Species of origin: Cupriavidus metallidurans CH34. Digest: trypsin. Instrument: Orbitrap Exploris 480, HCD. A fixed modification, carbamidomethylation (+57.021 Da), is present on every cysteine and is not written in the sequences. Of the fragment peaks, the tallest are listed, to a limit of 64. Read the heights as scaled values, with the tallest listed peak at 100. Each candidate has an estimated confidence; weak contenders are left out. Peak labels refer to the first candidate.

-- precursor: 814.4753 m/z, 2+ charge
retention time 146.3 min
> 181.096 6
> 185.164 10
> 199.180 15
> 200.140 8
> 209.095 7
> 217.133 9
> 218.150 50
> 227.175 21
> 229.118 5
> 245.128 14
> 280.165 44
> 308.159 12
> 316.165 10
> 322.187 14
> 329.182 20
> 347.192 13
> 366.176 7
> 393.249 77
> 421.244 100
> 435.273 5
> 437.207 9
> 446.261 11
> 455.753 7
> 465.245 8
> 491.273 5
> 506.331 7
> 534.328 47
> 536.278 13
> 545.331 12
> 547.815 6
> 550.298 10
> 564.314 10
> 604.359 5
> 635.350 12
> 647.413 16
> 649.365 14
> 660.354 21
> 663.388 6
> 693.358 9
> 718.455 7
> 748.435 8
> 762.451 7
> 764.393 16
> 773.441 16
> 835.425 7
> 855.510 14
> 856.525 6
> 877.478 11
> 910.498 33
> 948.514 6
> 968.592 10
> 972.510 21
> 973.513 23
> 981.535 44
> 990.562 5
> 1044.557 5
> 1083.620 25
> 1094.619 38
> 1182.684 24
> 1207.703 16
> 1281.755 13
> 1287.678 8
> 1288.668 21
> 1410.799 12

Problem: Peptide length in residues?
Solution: Number of residues: 15.

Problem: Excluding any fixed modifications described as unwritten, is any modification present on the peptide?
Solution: Yes, this peptide carries cyclisation to pyroglutamate on the N-terminus.

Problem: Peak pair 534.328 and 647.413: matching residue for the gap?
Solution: The separation is 113.085, consistent with leucine or isoleucine (L/I) at residue mass 113.084.

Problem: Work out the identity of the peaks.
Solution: 218.15 -> y2 +AK | 347.19 -> y3 +E | 446.26 -> y4 +V | 545.33 -> y5 +V | 660.35 -> y6 +D | 773.44 -> y7 +I | 910.50 -> y8 +H | 455.75 -> y8++ | 981.54 -> y9 +A | 491.27 -> y9++ | 1094.62 -> y10 +L | 547.82 -> y10++ | 1207.70 -> y11 +L | 604.36 -> y11++ | 209.10 -> b2 +(-17.03)-QP | 308.16 -> b3 +V | 421.24 -> b4 +L | 534.33 -> b5 +L | 647.41 -> b6 +L | 718.46 -> b7 +A | 855.51 -> b8 +H | 968.59 -> b9 +I | 1083.62 -> b10 +D | 1182.68 -> b11 +V | 1281.76 -> b12 +V | 1410.80 -> b13 +E | 200.14 -> y2-H2O | 329.18 -> y3-H2O | 181.10 -> a2 | 280.17 -> a3 | 393.25 -> a4 | 506.33 -> a5 | 199.18 -> int. LL-CO | 227.18 -> int. LL | 229.12 -> int. ID | 322.19 -> int. LAH | 366.18 -> int. HID | 435.27 -> int. LLAH | 465.25 -> int. HIDV

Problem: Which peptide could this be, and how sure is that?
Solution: {"(-17.03)-QPVLLLAHIDVVEAK": "very high, 99%"}

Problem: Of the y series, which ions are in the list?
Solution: y2, y3, y4, y5, y6, y7, y8, y9, y10 and y11.

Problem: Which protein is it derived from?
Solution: Peptidase M20 dimerisation domain-containing protein (Rmet_3665, Q1LH39), residues 110 to 124.

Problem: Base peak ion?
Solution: The signal at m/z 421.244 corresponds to b4, namely the first 4 residues (QPVL), charge 1+.